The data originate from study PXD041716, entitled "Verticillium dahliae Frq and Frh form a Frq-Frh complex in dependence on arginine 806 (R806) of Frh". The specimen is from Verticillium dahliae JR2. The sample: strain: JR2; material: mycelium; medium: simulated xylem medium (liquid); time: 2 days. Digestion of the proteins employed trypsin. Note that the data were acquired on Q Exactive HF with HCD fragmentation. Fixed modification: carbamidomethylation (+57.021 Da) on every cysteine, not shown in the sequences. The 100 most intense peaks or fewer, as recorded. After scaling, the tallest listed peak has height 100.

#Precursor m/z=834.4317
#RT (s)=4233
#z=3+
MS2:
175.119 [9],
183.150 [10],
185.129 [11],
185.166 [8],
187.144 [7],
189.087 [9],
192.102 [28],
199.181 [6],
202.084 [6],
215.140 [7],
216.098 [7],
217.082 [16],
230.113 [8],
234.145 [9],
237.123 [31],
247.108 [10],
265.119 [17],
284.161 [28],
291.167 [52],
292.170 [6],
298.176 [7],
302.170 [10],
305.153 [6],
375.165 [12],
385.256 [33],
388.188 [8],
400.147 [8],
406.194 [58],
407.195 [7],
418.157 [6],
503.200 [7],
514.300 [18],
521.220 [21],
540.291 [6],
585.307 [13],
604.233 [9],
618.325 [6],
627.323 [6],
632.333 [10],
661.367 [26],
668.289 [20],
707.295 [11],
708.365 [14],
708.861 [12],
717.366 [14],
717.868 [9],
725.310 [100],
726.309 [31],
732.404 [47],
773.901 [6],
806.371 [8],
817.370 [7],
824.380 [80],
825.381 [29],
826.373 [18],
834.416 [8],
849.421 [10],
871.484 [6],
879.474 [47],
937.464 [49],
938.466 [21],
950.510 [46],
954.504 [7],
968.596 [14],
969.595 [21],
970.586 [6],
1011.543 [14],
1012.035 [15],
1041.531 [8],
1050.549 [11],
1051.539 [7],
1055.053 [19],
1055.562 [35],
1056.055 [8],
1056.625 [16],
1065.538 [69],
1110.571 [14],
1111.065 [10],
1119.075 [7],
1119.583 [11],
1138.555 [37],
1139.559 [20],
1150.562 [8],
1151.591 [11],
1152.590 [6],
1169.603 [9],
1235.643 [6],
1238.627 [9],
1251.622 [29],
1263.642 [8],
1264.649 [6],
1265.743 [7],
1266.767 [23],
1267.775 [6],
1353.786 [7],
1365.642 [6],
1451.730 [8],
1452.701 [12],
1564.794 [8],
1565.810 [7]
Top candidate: YTQSGGVRPFGISTLIVGFDN[Deamidated]GSK, probability 99%
Modified residues: deamidation on N21
Calculated mass: 2500.2598 Da
Precursor error: +5.4 ppm
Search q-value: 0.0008
From protein: Proteasome subunit alpha type (BJF96_g3158, A0A2J8D421)
Location: 121-144
Fragment assignments:
187.144,TL-CO internal
189.087,ST internal
202.084,SGG internal
215.140,TL internal
216.098,QS internal
230.113,TQ internal
234.145,y2
237.123,a2
247.108,b2-H2O
265.119,b2
284.161,IST-H2O internal
291.167,y3
292.170,y3 iso1
302.170,IST internal
375.165,b3-H2O
388.188,y4-H2O
406.194,y4
407.195,y4 iso1
521.220,y5
632.333,b12 2+
668.289,y6
707.295,y7-H2O
717.366,b14-H2O 2+
717.868,b14-H2O 2+ iso1
725.310,y7
726.309,y7 iso1
773.901,b15-H2O 2+
806.371,y8-H2O
824.380,y8
825.381,y8 iso1
849.421,b8
937.464,y9
938.466,y9 iso1
1011.543,y20 2+
1050.549,y10
1055.053,y21 2+
1055.562,y21 2+ iso1
1056.055,y21 2+ iso2
1110.571,y22-NH3 2+
1111.065,y22-NH3 2+ iso1
1119.075,y22 2+
1119.583,y22 2+ iso1
1150.562,b11
1151.591,y11
1152.590,y11 iso1
1169.603,y23 2+
1238.627,y12
1263.642,b12
1264.649,b12 iso1
1451.730,b14